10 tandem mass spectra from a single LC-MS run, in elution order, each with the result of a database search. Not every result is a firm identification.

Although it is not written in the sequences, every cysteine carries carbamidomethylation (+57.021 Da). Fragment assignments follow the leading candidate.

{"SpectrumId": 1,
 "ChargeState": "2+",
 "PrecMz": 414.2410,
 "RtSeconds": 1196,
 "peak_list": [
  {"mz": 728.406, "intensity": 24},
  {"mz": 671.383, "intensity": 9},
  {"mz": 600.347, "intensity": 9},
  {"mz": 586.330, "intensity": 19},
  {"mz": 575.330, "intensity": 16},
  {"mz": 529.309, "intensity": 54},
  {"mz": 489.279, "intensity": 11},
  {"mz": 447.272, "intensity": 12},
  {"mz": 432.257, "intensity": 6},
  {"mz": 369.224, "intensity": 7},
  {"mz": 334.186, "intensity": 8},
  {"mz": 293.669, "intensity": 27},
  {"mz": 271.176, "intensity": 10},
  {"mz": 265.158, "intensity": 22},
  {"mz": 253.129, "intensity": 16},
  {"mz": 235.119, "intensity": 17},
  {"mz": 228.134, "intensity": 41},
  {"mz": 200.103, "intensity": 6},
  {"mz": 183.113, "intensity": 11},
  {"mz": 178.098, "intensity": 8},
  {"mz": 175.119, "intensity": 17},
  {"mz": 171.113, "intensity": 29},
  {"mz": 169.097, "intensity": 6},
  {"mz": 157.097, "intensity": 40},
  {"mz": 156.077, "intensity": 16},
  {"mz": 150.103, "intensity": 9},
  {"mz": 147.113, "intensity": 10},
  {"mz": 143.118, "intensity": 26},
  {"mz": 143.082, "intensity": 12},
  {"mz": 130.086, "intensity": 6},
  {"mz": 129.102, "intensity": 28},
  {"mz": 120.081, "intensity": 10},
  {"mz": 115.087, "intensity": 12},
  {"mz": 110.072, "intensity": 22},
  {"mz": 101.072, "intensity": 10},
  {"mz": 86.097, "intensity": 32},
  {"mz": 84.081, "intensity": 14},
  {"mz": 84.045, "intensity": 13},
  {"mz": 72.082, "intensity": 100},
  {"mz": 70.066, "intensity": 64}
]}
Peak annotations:
175.12 y1 +R
432.26 y4 +SLG
529.31 y5 +P
265.16 y5++
600.35 y6 +A
671.38 y7 +A
728.41 y8 +G
157.10 b2 +VG
228.13 b3 +A
129.10 a2
115.09 AA-CO internal
143.08 AA internal
143.12 LG-CO internal
169.10 AP internal
171.11 LG internal
200.10 GAA internal
70.07 immonium P
72.08 immonium V
86.10 immonium L/I
Interpretation: VGAAPSLGR
Estimated probability: 0.99
Mods: none | Precursor error: +1.6 ppm | Bond coverage: 6 of 8 | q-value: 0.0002 | Protein match: non-specific serine/threonine protein kinase (MXAN_3338, Q1D736) | Order not shown by the fragments: S6-G8

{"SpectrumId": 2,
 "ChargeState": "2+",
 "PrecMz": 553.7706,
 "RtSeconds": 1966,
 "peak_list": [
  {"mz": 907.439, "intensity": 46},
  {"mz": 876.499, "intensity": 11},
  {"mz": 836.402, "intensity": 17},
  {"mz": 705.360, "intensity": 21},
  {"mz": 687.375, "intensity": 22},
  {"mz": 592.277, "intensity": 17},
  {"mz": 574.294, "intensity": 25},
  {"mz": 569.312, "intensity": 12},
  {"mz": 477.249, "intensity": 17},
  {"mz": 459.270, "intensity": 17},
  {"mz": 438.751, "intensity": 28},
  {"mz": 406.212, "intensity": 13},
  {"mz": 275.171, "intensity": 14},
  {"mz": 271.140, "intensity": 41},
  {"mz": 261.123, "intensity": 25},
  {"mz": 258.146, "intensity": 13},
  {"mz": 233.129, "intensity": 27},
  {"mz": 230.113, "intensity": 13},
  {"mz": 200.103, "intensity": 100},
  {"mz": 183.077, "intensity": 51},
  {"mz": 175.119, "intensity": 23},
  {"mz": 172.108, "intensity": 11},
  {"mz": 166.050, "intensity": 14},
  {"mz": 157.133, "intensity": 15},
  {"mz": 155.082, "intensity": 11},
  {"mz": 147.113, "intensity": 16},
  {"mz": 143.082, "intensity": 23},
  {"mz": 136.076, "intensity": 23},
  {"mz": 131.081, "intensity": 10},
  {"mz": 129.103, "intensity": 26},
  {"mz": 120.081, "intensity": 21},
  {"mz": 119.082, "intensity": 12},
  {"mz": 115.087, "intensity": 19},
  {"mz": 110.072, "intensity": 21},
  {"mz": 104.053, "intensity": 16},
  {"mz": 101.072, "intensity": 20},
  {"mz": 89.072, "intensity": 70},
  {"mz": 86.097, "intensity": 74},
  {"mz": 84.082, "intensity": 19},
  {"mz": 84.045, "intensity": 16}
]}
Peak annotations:
147.11 y1 +K
275.17 y2 +Q
406.21 y3 +M
477.25 y4 +A
592.28 y5 +D
705.36 y6 +L
836.40 y7 +M
907.44 y8 +A
200.10 b2 +AQ
271.14 b3 +A
129.10 y1-H2O
258.15 y2-NH3
183.08 b2-NH3
172.11 a2
84.05 immonium Q-NH3
84.08 immonium K-NH3
86.10 immonium L/I
101.07 immonium Q
104.05 immonium M
Interpretation: AQAMLDAMQK
Estimated probability: 0.99
Mods: none | Precursor error: +0.6 ppm | Bond coverage: 8 of 9 | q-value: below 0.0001 | Protein match: Proline--tRNA ligase (proS, Q1CXV1) | Order not shown by the fragments: A1-Q2

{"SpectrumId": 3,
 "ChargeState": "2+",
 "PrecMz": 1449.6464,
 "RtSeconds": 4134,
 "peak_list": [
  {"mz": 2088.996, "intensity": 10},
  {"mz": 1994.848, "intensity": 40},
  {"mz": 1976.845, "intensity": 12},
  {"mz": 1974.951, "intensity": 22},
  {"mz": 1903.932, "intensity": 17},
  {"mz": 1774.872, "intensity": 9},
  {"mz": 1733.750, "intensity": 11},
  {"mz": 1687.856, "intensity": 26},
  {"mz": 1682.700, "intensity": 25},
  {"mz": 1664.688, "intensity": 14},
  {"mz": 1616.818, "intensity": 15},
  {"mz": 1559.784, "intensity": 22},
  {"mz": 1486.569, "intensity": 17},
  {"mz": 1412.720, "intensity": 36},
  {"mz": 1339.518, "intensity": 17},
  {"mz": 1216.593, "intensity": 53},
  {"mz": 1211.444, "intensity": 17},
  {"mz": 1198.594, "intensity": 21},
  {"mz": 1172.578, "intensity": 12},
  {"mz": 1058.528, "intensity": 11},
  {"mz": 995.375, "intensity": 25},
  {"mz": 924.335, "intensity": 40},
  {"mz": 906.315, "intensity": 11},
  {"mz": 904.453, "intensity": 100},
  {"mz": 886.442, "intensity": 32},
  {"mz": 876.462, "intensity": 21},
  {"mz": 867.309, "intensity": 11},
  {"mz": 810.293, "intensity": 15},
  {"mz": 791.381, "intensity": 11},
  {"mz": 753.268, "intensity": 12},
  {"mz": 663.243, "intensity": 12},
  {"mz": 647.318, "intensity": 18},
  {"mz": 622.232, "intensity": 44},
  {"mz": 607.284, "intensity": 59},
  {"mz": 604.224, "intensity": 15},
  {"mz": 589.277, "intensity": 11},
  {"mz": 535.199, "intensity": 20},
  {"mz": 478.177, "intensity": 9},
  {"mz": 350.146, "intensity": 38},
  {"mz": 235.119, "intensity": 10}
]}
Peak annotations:
478.18 y5
535.20 y6 +G
622.23 y7 +S
753.27 y8 +M
810.29 y9 +G
867.31 y10 +G
924.34 y11 +G
995.38 y12 +A
1211.44 y14 +SE
1339.52 y16 +GA
1486.57 y17 +F
1682.70 y19 +PV
1994.85 y23
607.28 b6
791.38 b8 +PS
904.45 b9 +L
1058.53 b11 +PG
1216.59 b13 +GT
1412.72 b15 +PV
1559.78 b16 +F
1616.82 b17 +G
1687.86 b18 +A
1774.87 b19 +S
1903.93 b20 +E
1974.95 b21 +A
2089.00 b23 +GG
604.22 y7-H2O
906.32 y11-H2O
1664.69 y19-H2O
1976.85 y23-H2O
589.28 b6-H2O
886.44 b9-H2O
1198.59 b13-H2O
876.46 a9
235.12 PH internal
350.15 PHD internal
647.32 PHDPSL internal
Interpretation: GSLPHDPSLPGGTPVFGASEAGGGMSGTDGGE
Estimated probability: 0.99
Mods: none | Precursor error: +0.3 ppm | Bond coverage: 18 of 31 | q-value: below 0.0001 | Protein match: HAD superfamily (Subfamily IG) hydrolase, 5'-nucleotidase (MXAN_7091, Q1CWL9) | Order not shown by the fragments: G1-D6, P7-S8, P10-G11, G12-T13, P14-V15, T28-E32

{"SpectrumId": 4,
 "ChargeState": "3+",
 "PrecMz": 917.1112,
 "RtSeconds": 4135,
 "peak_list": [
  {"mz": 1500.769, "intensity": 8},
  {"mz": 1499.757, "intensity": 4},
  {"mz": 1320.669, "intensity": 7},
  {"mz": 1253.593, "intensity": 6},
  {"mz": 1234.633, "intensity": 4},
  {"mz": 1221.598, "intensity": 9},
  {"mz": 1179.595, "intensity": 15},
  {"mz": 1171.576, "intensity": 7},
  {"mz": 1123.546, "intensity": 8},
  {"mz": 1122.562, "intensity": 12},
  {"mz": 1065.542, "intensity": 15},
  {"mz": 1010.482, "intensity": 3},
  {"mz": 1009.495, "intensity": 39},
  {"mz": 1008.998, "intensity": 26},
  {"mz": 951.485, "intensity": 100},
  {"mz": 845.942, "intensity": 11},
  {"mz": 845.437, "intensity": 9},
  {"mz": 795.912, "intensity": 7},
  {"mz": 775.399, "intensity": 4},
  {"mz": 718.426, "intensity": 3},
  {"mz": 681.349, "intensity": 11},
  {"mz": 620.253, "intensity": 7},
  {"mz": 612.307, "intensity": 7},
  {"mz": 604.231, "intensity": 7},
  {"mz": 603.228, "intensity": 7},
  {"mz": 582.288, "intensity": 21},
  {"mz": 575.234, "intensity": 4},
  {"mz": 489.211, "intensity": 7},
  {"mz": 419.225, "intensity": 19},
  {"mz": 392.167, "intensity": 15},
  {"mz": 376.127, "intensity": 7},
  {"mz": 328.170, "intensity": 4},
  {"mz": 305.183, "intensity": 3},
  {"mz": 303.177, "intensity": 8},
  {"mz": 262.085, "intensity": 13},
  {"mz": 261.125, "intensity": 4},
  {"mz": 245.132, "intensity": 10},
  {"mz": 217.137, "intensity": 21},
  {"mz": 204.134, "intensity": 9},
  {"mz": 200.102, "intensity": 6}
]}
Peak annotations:
204.13 y2 +GK
305.18 y3 +T
419.23 y5 +GG
582.29 y6 +Y
1234.63 y12
795.91 y15++ +AER
845.44 y16++ +V
951.49 y18++ +PD
1009.00 y19++ +D
1065.54 y20++ +L
1122.56 y21++ +N
245.13 b2 +ML
392.17 b3 +M[Oxidation]
620.25 b5 +NN
328.17 b3-CH4SO
603.23 b5-NH3
217.14 a2
261.13 LM[Oxidation] internal
262.09 M[Oxidation]N internal
376.13 M[Oxidation]NN internal
489.21 LM[Oxidation]NN internal
845.94 y16++ iso1
1009.50 y19++ iso1
Interpretation: MLM[Oxidation]NNLDPDVAERPEDLVVYGGTGK
Estimated probability: 0.70
Not ruled out: M[Oxidation]LMNNLDPDVAERPEDLVVYGGTGK (0.30)
Same sequence; the site is what is uncertain.
Protein match: Urocanate hydratase (hutU, Q1D4A7)

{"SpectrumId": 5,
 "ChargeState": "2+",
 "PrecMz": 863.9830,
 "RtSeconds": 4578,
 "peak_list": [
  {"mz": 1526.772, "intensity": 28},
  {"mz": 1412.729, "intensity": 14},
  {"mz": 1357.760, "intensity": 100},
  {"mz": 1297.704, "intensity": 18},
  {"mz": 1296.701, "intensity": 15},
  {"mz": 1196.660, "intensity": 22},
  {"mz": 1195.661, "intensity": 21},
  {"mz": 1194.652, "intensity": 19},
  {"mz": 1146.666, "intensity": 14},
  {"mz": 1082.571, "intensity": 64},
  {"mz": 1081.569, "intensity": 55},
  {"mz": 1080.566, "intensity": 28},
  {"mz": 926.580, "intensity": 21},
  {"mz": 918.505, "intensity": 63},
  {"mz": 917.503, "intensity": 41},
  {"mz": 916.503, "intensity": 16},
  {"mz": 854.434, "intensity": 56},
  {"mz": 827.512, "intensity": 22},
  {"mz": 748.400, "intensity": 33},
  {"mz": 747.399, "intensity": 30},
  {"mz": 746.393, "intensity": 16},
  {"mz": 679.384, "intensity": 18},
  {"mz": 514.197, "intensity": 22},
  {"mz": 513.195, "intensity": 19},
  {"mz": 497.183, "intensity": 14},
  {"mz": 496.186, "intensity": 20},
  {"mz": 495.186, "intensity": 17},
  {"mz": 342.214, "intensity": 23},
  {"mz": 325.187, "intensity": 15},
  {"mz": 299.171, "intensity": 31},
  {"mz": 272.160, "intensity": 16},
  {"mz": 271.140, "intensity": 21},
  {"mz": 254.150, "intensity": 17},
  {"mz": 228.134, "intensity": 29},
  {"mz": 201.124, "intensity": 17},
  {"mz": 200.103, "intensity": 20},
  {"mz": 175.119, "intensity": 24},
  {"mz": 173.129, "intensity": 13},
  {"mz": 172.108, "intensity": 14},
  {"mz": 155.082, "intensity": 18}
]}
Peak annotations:
175.12 y1 +R
827.51 y8
926.58 y9 +V
1146.67 y11 +GY
1357.76 y13 +PN
679.38 y13++
228.13 b3 +AGV
299.17 b4 +A
Interpretation: AGVAAPNGYVAQLGIIGR
Estimated probability: 0.90
Mods: none | Precursor error: -0.7 ppm | Bond coverage: 7 of 17 | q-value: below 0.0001 | Protein match: Lipoprotein (MXAN_4747, Q1D364) | Order not shown by the fragments: A1-V3, P6-N7, G8-Y9, A11-G17

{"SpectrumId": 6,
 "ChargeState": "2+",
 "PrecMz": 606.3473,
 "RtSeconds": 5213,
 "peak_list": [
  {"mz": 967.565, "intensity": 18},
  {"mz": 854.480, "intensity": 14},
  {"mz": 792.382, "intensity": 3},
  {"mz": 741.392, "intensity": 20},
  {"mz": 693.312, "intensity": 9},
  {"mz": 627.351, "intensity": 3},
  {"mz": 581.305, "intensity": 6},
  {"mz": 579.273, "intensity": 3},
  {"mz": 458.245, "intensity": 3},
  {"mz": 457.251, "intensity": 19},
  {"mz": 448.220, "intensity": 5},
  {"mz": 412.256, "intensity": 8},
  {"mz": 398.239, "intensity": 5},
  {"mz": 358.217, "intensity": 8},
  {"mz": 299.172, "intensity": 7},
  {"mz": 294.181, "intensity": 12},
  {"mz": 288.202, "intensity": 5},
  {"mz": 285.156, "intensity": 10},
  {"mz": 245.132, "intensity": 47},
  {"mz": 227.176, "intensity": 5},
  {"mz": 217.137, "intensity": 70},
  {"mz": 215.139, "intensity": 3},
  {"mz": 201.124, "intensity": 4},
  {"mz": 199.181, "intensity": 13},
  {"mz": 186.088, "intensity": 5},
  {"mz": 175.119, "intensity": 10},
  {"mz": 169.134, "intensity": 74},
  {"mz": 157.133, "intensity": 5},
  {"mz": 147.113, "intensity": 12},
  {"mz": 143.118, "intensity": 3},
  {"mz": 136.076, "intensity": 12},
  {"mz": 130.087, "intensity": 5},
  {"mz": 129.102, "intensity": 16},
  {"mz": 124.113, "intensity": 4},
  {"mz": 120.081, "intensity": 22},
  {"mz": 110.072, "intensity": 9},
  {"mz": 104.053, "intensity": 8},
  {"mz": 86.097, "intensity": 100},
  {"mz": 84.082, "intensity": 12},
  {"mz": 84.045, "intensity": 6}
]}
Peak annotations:
147.11 y1 +K
294.18 y2 +F
457.25 y3 +Y
627.35 y5 +AV
741.39 y6 +N
854.48 y7 +I
967.57 y8 +L
245.13 b2 +LM
358.22 b3 +L
129.10 y1-H2O
130.09 y1-NH3
217.14 a2
186.09 NA internal
199.18 LI-CO internal
227.18 LI internal
285.16 NAV internal
299.17 INA internal
398.24 INAV internal
412.26 LINA internal
448.22 NAVY internal
84.08 immonium K-NH3
86.10 immonium L/I
104.05 immonium M
120.08 immonium F
136.08 immonium Y
Interpretation: LMLINAVYFK
Estimated probability: 0.99
Mods: none | Precursor error: +1.4 ppm | Bond coverage: 7 of 9 | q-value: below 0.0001 | Protein match: Serpin (Serine proteinase inhibitor) family protein (MXAN_4276, Q1D4H2) | Order not shown by the fragments: L1-M2, A6-V7

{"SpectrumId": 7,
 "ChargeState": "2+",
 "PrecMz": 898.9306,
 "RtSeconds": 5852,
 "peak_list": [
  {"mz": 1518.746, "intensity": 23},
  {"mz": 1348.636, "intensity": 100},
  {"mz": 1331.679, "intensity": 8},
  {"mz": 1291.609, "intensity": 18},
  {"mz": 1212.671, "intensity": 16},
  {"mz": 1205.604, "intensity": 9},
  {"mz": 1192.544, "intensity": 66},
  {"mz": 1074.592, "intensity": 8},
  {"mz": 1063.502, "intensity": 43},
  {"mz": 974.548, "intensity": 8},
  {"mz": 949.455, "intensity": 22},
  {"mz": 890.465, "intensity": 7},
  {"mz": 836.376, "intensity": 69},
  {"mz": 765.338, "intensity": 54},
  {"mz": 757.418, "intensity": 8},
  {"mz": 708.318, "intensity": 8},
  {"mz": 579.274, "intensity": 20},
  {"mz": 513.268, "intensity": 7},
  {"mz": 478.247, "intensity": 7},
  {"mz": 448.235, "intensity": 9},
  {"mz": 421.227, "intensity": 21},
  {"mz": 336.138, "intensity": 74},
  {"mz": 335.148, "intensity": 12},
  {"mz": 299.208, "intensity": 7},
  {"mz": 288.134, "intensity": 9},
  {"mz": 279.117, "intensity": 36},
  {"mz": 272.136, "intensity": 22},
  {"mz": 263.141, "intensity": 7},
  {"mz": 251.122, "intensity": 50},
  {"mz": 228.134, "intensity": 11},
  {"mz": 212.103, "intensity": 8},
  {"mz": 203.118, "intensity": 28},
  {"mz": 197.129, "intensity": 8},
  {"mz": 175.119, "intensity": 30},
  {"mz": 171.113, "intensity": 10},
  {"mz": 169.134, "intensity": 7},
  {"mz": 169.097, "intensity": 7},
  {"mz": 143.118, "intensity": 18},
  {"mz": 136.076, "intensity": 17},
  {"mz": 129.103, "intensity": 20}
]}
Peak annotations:
175.12 y1 +R
335.15 y2 +C
448.24 y3 +L
579.27 y4 +M
708.32 y5 +E
765.34 y6 +G
836.38 y7 +A
949.46 y8 +L
1063.50 y9 +N
1192.54 y10 +E
1291.61 y11 +V
1348.64 y12 +G
1518.75 y14 +GI
279.12 b2 +FM
336.14 b3 +G
251.12 a2
143.12 GI-CO internal
171.11 GI internal
228.13 NL internal
Interpretation: FMGIGVENLAGEMLCR
Estimated probability: 0.99
Mods: only the fixed ones | Precursor error: +2.6 ppm | Bond coverage: 14 of 15 | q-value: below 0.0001 | Protein match: Thioesterase family domain protein (MXAN_0072, Q1DG68) | Order not shown by the fragments: F1-M2

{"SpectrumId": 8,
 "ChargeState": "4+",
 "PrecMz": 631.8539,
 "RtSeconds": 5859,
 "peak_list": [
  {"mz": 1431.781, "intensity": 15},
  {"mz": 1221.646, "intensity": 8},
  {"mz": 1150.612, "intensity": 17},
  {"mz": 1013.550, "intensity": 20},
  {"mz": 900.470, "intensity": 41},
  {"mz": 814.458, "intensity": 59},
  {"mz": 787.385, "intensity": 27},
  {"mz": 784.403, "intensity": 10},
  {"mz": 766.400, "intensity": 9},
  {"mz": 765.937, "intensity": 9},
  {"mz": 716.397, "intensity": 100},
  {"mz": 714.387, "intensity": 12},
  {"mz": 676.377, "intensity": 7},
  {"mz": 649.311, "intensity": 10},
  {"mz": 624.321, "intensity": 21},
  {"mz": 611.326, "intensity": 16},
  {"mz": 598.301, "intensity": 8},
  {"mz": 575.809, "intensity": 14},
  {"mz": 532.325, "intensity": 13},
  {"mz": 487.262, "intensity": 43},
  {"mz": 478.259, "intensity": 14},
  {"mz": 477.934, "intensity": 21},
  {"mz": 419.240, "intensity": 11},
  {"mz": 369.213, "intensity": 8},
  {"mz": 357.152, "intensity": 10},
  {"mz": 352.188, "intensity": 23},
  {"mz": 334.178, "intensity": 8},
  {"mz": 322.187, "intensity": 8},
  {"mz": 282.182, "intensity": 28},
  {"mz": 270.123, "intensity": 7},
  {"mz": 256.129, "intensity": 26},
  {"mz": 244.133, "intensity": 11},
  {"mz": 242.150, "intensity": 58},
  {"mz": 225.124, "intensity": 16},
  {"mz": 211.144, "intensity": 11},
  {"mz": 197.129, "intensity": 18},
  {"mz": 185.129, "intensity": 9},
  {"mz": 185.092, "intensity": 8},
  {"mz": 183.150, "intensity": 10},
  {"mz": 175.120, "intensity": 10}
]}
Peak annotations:
175.12 y1 +R
487.26 y5
244.13 y5++
624.32 y6 +H
787.39 y7 +Y
900.47 y8 +L
1013.55 y9 +I
1150.61 y10 +H
575.81 y10++
1221.65 y11 +A
611.33 y11++
1431.78 y13 +PL
716.40 y13++
477.93 y13+++
765.94 y14++ +V
814.46 y15++ +P
242.15 b2 +LQ
784.40 b7
225.12 b2-NH3
598.30 b5-H2O
183.15 LP-CO internal
185.09 SP internal
185.13 AL internal
197.13 PV internal
211.14 LP internal
256.13 SPA internal
282.18 PAL internal
322.19 LAH internal
369.21 SPAL internal
419.24 PLAH internal
532.33 PLAHI internal
Interpretation: LQWTSPALPVPLAHILYHPGASR
Estimated probability: 0.99
Mods: none | Precursor error: +4.5 ppm | Bond coverage: 13 of 22 | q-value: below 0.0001 | Protein match: Uncharacterized protein (MXAN_4641, Q1D3G6) | Order not shown by the fragments: L1-Q2, W3-A7, P11-L12, P19-S22

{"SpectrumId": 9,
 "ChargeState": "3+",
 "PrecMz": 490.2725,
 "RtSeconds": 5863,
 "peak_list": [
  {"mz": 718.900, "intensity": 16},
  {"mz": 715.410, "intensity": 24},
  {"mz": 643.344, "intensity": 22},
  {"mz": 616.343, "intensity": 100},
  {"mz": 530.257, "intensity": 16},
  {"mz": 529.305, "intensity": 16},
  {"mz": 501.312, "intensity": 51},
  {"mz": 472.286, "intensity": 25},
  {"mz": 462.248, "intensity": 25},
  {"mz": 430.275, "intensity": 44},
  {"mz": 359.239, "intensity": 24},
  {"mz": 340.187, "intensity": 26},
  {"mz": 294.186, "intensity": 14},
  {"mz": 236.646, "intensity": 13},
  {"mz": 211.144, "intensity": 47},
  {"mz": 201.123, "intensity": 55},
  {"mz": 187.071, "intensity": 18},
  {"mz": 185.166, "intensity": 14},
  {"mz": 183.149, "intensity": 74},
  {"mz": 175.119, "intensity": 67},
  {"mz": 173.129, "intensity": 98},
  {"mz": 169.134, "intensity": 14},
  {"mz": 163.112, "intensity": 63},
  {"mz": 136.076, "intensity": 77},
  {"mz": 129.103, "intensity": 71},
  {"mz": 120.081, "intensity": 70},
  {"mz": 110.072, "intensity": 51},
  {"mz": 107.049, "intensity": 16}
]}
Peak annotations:
175.12 y1 +R
359.24 y3 +IA
430.28 y4 +A
501.31 y5 +A
616.34 y6 +D
715.41 y7 +V
340.19 PLE internal
Interpretation: EATPLELVDAAIAR
Estimated probability: 0.90
Mods: none | Precursor error: +1.6 ppm | Bond coverage: 6 of 13 | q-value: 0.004 | Protein match: 6-aminohexanoate-cyclic-dimer hydrolase (nylA, Q1CYM7) | Order not shown by the fragments: E1-L7, I12-A13

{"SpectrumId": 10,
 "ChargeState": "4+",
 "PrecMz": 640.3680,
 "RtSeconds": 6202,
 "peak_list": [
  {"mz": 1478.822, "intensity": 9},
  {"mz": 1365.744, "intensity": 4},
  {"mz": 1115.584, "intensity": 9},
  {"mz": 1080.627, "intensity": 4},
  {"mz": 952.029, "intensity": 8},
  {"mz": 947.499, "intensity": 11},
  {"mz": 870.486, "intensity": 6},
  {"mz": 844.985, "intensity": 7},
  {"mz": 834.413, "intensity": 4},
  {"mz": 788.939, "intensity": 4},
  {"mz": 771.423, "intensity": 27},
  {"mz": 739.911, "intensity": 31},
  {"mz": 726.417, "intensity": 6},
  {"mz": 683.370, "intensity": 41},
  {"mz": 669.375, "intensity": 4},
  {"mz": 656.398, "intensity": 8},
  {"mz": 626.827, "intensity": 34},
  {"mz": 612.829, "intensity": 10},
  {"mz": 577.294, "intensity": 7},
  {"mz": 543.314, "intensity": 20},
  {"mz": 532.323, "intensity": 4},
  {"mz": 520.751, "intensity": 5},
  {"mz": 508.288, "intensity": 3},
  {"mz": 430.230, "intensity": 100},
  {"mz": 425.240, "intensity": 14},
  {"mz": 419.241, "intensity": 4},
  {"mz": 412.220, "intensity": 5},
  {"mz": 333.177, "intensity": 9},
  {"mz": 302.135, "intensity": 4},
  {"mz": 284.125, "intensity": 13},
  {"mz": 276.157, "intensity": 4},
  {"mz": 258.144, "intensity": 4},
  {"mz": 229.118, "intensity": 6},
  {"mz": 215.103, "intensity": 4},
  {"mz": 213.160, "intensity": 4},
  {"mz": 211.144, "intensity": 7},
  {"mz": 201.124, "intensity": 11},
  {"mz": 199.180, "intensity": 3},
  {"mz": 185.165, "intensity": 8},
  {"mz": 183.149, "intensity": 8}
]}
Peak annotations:
276.16 y2 +EK
333.18 y3 +G
430.23 y4 +P
543.31 y5 +I
656.40 y6 +I
771.42 y7 +D
870.49 y8 +V
1080.63 y10 +PL
213.16 b2 +VL
508.29 b5 +SAH
834.41 b7 +YY
947.50 b8 +L
1115.58 b10 +PA
626.83 b11++ +H
1365.74 b12 +L
683.37 b12++
1478.82 b13 +I
739.91 b13++
844.99 b15++ +PL
952.03 b17++ +VD
258.14 y2-H2O
412.22 y4-H2O
185.17 a2
183.15 LP-CO internal
201.12 LS internal
211.14 LP internal
215.10 VD internal
229.12 DI internal
284.13 PGE internal
419.24 LPAH internal
425.24 PLVD internal
532.32 PAHLI internal
Interpretation: VLSAHYYLPAHLIPLVDIIPGEK
Estimated probability: 0.99
Mods: none | Precursor error: +4.7 ppm | Bond coverage: 15 of 22 | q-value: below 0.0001 | Protein match: 3-hydroxyacyl-CoA dehydrogenase (MXAN_2179, Q1DAC1) | Order not shown by the fragments: V1-L2, S3-H5, P9-A10, P14-L15, E22-K23

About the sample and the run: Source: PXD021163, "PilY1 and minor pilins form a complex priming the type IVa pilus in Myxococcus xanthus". The biological material was derived from Myxococcus xanthus DK 1622. Cells lysed in 2% SLS at 95 °C, reduced (TCEP), alkylated (iodoacetamide), acetone precipitated, trypsin digested, C18 desalted; nanoLC C18 120 min gradient on Q Exactive Plus, data-dependent MS/MS, label-free quantification (iBAQ). Sample conditions: strain: DK1622 derivative. Digest: trypsin.